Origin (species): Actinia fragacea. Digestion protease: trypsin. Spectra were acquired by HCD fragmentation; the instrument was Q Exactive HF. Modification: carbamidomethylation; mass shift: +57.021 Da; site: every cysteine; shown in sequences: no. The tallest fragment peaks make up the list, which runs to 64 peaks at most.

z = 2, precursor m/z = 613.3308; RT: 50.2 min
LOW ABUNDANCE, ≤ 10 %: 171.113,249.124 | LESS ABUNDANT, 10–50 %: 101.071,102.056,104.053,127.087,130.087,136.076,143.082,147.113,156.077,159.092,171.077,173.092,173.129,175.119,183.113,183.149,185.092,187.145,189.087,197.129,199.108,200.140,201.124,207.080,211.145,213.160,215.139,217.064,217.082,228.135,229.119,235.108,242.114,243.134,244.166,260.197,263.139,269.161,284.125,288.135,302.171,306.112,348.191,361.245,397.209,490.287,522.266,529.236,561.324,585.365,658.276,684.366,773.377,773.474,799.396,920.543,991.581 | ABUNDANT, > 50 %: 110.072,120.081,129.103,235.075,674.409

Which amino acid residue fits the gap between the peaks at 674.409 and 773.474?
A gap of 99.065 fits valine (V), residue mass 99.068.

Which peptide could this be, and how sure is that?
M[Oxidation]SAFVIAETLK, probability 0.99

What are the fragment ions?
imm(E): 102.056
imm(M): 104.053
imm(F): 120.081
y1-H2O: 129.103
y1-NH3: 130.087
y1: 147.113
b2-CH4SO: 171.077
a2: 207.080
b2-H2O: 217.064
b2: 235.075
b3-CH4SO: 242.114
y2: 260.197
b3: 306.112
y3: 361.245
y4: 490.287
y5: 561.324
y6: 674.409
y7: 773.474
y8: 920.543
y9: 991.581

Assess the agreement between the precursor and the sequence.
Calculation gives m/z 613.3285, hence an error of +3.8 ppm.